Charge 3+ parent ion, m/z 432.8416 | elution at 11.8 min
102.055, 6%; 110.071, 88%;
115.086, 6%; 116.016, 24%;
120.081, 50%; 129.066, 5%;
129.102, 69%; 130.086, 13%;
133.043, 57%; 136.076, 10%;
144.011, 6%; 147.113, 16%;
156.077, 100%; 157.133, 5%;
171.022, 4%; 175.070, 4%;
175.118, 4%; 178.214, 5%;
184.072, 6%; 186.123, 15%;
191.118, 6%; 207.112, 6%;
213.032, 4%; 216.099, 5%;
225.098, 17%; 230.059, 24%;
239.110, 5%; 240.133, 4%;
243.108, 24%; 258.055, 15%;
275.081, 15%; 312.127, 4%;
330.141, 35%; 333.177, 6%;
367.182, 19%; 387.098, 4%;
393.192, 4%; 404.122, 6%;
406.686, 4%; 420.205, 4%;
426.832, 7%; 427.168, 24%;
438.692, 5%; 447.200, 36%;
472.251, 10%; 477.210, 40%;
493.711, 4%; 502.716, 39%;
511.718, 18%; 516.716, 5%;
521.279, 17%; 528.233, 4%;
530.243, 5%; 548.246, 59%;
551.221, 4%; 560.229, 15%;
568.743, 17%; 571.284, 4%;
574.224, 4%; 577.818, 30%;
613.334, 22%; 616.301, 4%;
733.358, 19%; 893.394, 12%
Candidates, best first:
1) C(cam)NEC(cam)GKAFSHS, about even, 55%
2) C(cam)NEC(cam)GKAFSSH, less likely, 35%
More than one peptide fits the precursor and some of the fragments.
Precursor neutral mass: 1295.503 Da
Fragment matches for the leading candidate: imm. E 102.06; imm. H 110.07; imm. F 120.08; a1 133.04; GK internal 186.12; y2-H2O 225.10; y4++ 239.11; y2 243.11; b2-NH3 258.06; b2 275.08; y3-H2O 312.13; y3 330.14; y7++ 367.18; b3-NH3 387.10; b3 404.12; precursor-H2O+++ 426.83; precursor-NH3+++ 427.17; y8-NH3++ 438.69; y8++ 447.20; y4 477.21; y9-H2O++ 502.72; y9++ 511.72; y5 548.25; y10-NH3++ 560.23; y10++ 568.74; y7 733.36; y8 893.39

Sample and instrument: Sample details: run type: standard; material: synthetic tryptic peptide pool. Peptides were fragmented with HCD and the spectra were recorded on Orbitrap Fusion ETD. The peptides are synthetic standards.